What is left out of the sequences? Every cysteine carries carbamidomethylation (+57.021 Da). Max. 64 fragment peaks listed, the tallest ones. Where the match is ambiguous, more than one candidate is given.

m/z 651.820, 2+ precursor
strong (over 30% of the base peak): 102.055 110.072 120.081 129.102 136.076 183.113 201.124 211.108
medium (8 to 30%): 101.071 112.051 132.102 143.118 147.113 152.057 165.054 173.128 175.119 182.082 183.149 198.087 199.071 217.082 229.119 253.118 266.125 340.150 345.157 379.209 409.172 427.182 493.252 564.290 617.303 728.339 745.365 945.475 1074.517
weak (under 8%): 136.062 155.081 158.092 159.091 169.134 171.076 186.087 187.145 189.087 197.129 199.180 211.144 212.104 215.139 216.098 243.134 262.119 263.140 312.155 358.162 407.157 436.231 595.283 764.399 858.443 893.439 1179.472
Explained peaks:
mz,ion
102.055,a1
110.072,imm. H
136.076,imm. Y
158.092,internal-NA-28
182.082,y1
186.087,internal-NA
189.087,internal-ES-28
199.071,internal-ES-18
201.124,a2
211.108,b2-18
217.082,internal-ES
229.119,b2
253.118,y2
266.125,internal-GAH
340.150,b3-18
358.162,b3
379.209,internal-IGAH
427.182,b4-18
436.231,internal-AHLN
617.303,y5
728.339,y7-17
745.365,y7
858.443,y8
945.475,y9
1074.517,y10
Top candidate: EVESIGAHLNAY 99%
Modifications: none | Bond coverage: 7 of 11 | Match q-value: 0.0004 | Taxon: Mus musculus | Neutral mass: 1301.625 Da | Cleavage: one end was not made by the enzyme

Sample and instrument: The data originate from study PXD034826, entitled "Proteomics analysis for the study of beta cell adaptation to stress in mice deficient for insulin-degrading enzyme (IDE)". Origin (species): Mus musculus. Sample conditions: strain: NOD; material: pancreatic islets. The proteins underwent trypsin digestion. Recorded on timsTOF. Fragment peaks have been charge-reduced to 1+ wherever their charge could be determined.